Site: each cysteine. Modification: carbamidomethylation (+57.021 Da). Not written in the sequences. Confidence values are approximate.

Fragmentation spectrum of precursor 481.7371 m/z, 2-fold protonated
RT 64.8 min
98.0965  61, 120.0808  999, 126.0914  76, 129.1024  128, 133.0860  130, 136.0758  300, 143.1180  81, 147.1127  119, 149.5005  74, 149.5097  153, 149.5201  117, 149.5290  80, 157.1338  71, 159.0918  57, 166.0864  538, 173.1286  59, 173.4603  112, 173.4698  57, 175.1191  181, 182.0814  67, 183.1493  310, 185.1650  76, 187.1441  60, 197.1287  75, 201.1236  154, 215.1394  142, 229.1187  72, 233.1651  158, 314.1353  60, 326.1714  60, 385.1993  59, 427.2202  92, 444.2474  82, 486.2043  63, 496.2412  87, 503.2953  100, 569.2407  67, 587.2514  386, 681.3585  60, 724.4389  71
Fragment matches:
120.0808 immonium F
166.0864 y1
314.1353 b3
326.1714 internal PDL
427.2202 b4
486.2043 internal PDLC
569.2407 b5-H2O
587.2514 b5
Leading candidate: TPDLCPIF
How sure: good
Precursor error: +1.8 ppm
Matched intensity: 40%
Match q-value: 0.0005
Observed mass: 961.460 Da
Peptide ends: one end was not made by the enzyme
Residues whose order the peaks leave open: T1-D3, P6-I7

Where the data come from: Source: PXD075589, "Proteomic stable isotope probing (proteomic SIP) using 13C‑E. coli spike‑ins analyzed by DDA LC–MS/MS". Recorded for this sample: organism: mouse gut microbiome with Escherichia coli spike-in; material: feces peptides spiked with E. coli peptides; treatment: 13C-labeled E. coli peptide spike-in; dose: 2 atom% 13C. Digest: trypsin. Fragmentation: HCD; instrument: Orbitrap Fusion.